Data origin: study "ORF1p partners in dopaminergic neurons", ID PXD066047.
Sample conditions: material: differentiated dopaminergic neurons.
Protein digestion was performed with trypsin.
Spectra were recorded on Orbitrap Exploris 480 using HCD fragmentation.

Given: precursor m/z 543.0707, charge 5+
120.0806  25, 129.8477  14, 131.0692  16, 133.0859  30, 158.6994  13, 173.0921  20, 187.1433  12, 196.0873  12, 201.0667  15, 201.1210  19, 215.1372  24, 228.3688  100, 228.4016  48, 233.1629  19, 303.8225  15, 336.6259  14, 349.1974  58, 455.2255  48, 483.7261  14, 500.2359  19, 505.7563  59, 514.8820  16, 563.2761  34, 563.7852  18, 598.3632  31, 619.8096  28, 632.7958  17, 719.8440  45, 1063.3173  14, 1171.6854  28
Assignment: TATPEIDLTTLEWIDTPDGRHTAR selected as M+2
Estimated probability: 0.90
Modifications: none; Monoisotopic mass: 2708.3406 Da; Matched intensity: 28%; Cleavages seen: 7 of 23; Precursor neutral mass: 2710.317 Da (M+2 peak); Stretches of unproven order: T1-A2, T3-E5, I6-W13, P17-D18, G19-R24
Identified fragments: [(173.0921, "b2"), (303.8225, "y8^3"), (349.1974, "y6^2"), (500.2359, "b5"), (505.7563, "y9^2"), (563.2761, "y10^2"), (619.8096, "y11^2")]